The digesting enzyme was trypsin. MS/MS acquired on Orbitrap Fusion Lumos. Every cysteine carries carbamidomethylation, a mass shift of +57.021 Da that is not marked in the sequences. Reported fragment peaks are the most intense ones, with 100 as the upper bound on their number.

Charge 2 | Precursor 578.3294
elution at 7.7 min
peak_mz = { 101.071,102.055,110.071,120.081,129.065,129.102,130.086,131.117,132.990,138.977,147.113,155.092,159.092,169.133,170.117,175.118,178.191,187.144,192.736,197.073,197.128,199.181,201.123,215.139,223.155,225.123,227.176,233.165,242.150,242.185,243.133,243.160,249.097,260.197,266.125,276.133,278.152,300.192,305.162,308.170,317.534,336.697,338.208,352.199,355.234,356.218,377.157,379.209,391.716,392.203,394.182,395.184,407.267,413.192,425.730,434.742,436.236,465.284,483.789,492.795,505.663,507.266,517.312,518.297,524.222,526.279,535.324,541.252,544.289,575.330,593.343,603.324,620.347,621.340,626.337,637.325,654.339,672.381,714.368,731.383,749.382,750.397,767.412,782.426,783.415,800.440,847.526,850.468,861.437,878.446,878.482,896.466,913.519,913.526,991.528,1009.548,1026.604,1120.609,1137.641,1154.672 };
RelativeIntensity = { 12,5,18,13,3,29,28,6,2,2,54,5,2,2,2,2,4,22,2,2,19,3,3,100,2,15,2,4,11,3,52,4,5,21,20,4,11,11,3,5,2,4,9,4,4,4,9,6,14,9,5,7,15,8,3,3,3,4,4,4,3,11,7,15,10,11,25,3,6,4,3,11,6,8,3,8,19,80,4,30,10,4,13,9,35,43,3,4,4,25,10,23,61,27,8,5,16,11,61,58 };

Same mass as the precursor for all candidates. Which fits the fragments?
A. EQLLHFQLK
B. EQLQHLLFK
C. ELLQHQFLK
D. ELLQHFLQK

Answer: C
Count of matched b and y ions: 9 for A, 5 for B, 14 for C and 11 for D.

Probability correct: 0.99
Fragment matches: immonium Q (101.071) | a_1 (102.055) | immonium H (110.071) | immonium F (120.081) | y_1-H2O (129.102) | y_1-NH3 (130.086) | y_1 (147.113) | LL-CO internal (199.181) | a_2 (215.139) | b_2-H2O (225.123) | LL internal (227.176) | LQ internal (242.150) | y_2-H2O (242.185) | b_2 (243.133) | y_2 (260.197) | QH internal (266.125) | QF internal (276.133) | y_5²⁺ (336.697) | b_3-H2O (338.208) | LLQ internal (355.234) | b_3 (356.218) | LQH internal (379.209) | QHQ internal (394.182) | y_3 (407.267) | HQF internal (413.192) | LQHQ internal (507.266) | y_4-H2O (517.312) | y_4-NH3 (518.297) | HQFL internal (526.279) | y_4 (535.324) | QHQF internal (541.252) | a_5 (593.343) | b_5-H2O (603.324) | b_5 (621.340) | y_5 (672.381) | b_6-H2O (731.383) | y_6-NH3 (783.415) | y_6 (800.440) | b_7-H2O (878.446) | b_7 (896.466) | y_7 (913.526) | b_8-H2O (991.528) | b_8 (1009.548) | y_8 (1026.604)